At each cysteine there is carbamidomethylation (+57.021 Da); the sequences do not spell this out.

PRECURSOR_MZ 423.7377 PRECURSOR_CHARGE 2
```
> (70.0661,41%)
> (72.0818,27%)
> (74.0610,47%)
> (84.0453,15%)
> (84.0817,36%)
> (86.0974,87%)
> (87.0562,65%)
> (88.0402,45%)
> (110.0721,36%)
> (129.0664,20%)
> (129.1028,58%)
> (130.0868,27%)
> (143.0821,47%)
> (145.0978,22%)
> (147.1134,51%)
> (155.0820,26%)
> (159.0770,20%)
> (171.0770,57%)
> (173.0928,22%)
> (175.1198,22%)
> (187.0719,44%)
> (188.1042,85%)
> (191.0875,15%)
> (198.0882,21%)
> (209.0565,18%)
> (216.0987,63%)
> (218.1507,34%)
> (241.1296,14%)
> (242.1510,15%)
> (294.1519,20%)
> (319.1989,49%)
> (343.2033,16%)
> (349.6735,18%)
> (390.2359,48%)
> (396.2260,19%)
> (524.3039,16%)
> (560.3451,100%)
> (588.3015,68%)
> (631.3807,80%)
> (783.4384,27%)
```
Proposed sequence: NTAGLATAK (99%)
Formula: C35H63N11O13
Calculated mass: 845.4607 Da
Intensity explained: 62%
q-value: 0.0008
From protein: Glycosyl transferase family 2 (SRIMR7_08420, A0ABY3YVV1)
Location: 142-150
Species: Streptomyces rimosus
Observed mass: 845.461 Da
Residues whose order the peaks leave open: N1-T2, G4-L5
Fragment assignments: {"147.1134": "y1 +K", "218.1507": "y2 +A", "319.1989": "y3 +T", "390.2359": "y4 +A", "560.3451": "y6 +GL", "631.3807": "y7 +A", "216.0987": "b2 +NT", "129.1028": "y1-H2O", "130.0868": "y1-NH3", "198.0882": "b2-H2O", "87.0562": "a1", "188.1042": "a2", "129.0664": "internal AG", "145.0978": "internal TA-CO", "155.0820": "internal TA-H2O", "173.0928": "internal TA", "242.1510": "internal AGL", "74.0610": "imm. T", "84.0817": "imm. K-NH3", "86.0974": "imm. L/I"}

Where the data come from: Source organism: Streptomyces rimosus subsp. rimosus. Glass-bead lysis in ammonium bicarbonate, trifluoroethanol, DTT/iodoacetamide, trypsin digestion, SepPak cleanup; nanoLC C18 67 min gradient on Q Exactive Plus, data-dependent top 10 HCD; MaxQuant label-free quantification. Experimental condition: material: cells. Cleavage enzyme: trypsin. These are deconvoluted peaks, so an ion of higher charge, the precursor included, can appear at its 1+ m/z.